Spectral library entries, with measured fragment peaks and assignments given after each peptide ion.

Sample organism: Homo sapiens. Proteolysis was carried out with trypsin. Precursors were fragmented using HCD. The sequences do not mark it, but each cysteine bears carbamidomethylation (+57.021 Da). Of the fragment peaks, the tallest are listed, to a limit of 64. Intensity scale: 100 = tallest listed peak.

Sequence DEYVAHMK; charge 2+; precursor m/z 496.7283
217.081 100 a2+
136.075 90 imm. Y
245.076 81 b2+
486.248 50 y4+
748.379 46 y6+
585.315 39 y5+
86.097 34
84.081 33 imm. K-NH3
129.102 31 y1-H2O+
181.060 31
110.071 27 imm. H
147.112 27 y1+
278.152 23 y2+
72.081 20 imm. V
415.211 18 y3+
102.055 18 imm. E
120.081 17
199.071 17
235.143 17 internal YV-CO
88.040 15 a1+
84.045 14 imm. E-H2O
130.086 14 y1-NH3+
104.053 13 imm. M
209.103 13 internal AH
408.140 13 b3+
233.164 13
374.692 12 y6++
308.171 12 internal VAH
430.210 11 y7-H2O++
340.142 10 internal AHM
471.234 9 internal YVAH
269.105 9 internal HM
70.066 8
175.118 6
602.272 6
443.238 6
731.400 6
237.122 6
439.208 5 internal VAHM
74.060 5
107.049 5
215.138 5
263.138 4 internal YV
185.056 4
101.107 4 imm. K
157.060 4
362.135 4
157.133 4
310.177 4
390.127 2 b3-H2O+
200.055 2
251.102 2
457.221 2
187.144 2
587.316 2
265.117 2
249.159 2
172.060 2
197.128 2
101.071 2
247.107 2
181.107 2 internal AH-CO
201.123 2
444.705 2
Posterior probability: 0.99